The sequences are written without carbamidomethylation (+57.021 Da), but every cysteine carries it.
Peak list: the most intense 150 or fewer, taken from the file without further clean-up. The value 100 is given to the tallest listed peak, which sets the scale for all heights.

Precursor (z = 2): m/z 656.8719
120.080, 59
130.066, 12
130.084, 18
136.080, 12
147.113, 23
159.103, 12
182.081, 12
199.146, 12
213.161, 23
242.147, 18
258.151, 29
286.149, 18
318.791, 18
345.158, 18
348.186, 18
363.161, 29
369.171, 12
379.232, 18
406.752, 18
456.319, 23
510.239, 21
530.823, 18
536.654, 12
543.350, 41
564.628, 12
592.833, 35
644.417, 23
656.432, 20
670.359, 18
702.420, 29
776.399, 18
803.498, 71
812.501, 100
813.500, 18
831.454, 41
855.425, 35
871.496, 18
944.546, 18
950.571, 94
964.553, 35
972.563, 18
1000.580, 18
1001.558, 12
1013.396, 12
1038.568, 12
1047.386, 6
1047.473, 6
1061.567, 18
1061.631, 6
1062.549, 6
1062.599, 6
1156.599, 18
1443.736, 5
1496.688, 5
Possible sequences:
1. FSQFFISPLVK (prob. 0.99)
Formula: C66H97N13O15; Monoisotopic mass: 1311.7227 Da; Cleavages seen: 5 of 10; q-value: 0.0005; Species: Actinidia chinensis; Measured neutral mass: 1311.729 Da
Peak assignments:
m/z 120.080: imm F
m/z 130.084: y1-NH3
m/z 147.113: y1
m/z 345.158: b3-H2O
m/z 456.319: y4
m/z 510.239: b4
m/z 543.350: y5
m/z 803.498: y7
m/z 950.571: y8

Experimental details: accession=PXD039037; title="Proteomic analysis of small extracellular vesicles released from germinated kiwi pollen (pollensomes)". Organism(s): Actinidia chinensis. Conditions of this sample: material: extracellular vesicles from pollen; treatment: germinated pollen; medium: germination medium (10% sucrose, boric acid, calcium nitrate). Digested with trypsin. The measurements were made on TripleTOF 6600.